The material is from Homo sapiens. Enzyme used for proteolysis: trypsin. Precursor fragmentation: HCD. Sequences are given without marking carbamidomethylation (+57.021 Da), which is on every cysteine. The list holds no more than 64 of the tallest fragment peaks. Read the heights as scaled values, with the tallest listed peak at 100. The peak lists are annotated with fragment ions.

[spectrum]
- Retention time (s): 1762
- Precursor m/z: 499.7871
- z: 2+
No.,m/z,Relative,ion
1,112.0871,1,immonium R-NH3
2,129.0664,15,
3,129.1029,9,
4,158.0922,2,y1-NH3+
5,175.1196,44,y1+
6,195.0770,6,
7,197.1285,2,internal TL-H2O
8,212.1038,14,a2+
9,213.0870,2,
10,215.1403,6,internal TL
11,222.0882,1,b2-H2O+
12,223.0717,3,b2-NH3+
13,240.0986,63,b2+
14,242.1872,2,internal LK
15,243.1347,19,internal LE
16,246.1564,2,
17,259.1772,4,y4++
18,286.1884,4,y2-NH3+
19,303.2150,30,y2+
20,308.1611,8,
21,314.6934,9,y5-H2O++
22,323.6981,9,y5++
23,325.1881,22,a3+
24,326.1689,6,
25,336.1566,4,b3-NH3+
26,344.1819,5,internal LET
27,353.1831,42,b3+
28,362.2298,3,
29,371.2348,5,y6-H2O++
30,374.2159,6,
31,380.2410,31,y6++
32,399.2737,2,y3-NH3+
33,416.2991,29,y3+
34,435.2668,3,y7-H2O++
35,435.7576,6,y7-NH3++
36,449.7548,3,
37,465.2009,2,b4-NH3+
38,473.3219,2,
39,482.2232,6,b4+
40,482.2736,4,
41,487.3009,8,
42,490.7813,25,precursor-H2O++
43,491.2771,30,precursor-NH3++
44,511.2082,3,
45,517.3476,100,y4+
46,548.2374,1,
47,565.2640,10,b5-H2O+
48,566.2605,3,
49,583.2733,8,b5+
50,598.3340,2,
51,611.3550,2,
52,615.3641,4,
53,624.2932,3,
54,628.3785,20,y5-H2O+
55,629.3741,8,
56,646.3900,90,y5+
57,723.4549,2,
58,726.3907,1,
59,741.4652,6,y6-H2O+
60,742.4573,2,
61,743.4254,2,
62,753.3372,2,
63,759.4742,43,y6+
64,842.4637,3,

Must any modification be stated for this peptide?
Yes (cyclisation to pyroglutamate on the N-terminus).

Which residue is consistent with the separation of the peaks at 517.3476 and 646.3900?
That is a gap of 129.0424, so it matches glutamate (E) (residue mass 129.0426).

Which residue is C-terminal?
That is arginine (R).

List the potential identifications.
* (pyro)-QQLETLKR	99%

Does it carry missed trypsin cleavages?
1, after K7.

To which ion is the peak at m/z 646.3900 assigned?
Peak m/z 646.3900 -> y5+: the last 5 residues (ETLKR), charge 1+.

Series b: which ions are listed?
b2, b3, b4 and b5.